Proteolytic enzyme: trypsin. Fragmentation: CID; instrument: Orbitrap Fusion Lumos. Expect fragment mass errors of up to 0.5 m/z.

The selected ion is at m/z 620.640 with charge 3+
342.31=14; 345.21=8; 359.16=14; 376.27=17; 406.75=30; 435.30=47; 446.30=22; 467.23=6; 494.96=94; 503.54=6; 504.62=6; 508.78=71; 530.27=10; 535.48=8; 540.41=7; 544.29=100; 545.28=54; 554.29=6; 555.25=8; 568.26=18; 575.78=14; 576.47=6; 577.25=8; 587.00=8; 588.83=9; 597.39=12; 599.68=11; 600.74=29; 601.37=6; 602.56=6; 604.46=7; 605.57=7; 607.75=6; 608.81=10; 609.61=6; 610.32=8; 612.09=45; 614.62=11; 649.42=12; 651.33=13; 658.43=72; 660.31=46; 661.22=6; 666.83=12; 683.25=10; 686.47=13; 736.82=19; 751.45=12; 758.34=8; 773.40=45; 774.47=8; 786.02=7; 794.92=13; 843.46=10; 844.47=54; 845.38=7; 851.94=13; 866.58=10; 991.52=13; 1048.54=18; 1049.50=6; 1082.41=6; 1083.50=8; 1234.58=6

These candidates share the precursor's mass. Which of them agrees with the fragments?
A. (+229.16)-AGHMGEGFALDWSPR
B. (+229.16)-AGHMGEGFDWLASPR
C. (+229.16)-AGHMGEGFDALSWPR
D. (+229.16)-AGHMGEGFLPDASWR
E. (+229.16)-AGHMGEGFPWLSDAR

A
b and y ions matched to peaks: 21 for A, 15 for B, 17 for C, 13 for D and 13 for E.

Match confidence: very high, 99%
Annotated peaks: 359.16 (y3+) | 545.28 (y4+) | 660.31 (y5+) | 773.40 (y6+) | 844.47 (y7+) | 991.52 (y8+) | 1048.54 (y9+) | 1234.58 (y11+) | 342.31 (b5++) | 406.75 (b6++) | 435.30 (b7++) | 508.78 (b8++) | 544.29 (b9++) | 600.74 (b10++) | 658.43 (b11++) | 751.45 (b12++) | 794.92 (b13++) | 843.46 (b14++) | 608.81 (y11-H2O++) | 535.48 (b9-H2O++) | 649.42 (b11-H2O++) | 786.02 (b13-H2O++) | 467.23 (a3+) | 683.25 (b5+ or y12++) | 614.62 (p-H2O+++) | 661.22 (y5+ isotope) | 774.47 (y6+ isotope) | 845.38 (y7+ isotope) | 1049.50 (y9+ isotope)